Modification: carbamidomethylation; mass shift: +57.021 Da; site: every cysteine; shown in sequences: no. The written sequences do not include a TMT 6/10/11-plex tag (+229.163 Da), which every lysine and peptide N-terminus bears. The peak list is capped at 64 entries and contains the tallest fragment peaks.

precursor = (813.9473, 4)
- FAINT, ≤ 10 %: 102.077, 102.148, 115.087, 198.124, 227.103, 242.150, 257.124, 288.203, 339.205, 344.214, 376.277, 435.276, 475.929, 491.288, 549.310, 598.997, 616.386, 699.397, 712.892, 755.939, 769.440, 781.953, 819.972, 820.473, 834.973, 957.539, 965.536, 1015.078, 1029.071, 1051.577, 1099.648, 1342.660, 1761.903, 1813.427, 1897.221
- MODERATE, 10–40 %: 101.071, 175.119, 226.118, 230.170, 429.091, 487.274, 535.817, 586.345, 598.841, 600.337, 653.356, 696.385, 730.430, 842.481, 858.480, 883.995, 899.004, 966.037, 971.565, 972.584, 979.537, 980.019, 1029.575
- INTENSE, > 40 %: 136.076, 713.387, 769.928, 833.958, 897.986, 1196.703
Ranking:
#1 EQPEKEPELQQYVPQLQNNTILR, confident, 99%
Mods: only the fixed ones | Precursor error: +1.4 ppm | Matched intensity: 52% | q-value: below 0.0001 | Observed mass: 3251.760 Da | Order taken from the database: E1-Q2, P3-K5, P7-E8, Y12-V13, P14-Q15, Q17-I21
Interpreted peaks: 897.986 [b11++], 833.958 [b10++], 713.387 [b8++], 136.076 [Imm-Y], 769.928 [b9++], 600.337 [b6++], 230.170 [tag ion], 226.118 [int QP], 598.841 [y10++], 971.565 [y8+], 858.480 [y7+], 175.119 [y1+], 535.817 [b5++], 101.071 [Imm-Q], 487.274 [b2+], 198.124 [int QP-CO], 227.103 [int PE], 257.124 [int QQ], 339.205 [int PQL], 288.203 [y2+], 242.150 [int LQ]

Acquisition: Source organism: Rattus norvegicus. Conditions of this sample: strain: INS-1E; material: cell lysate; medium: Krebs-Ringer bicarbonate HEPES buffer; multiplexed conditions: high glucose 16.7 mM and low glucose 2.5 mM at 5, 30 and 60 min. Proteins were cut into peptides with trypsin. Acquisition instrument: LTQ Orbitrap Elite.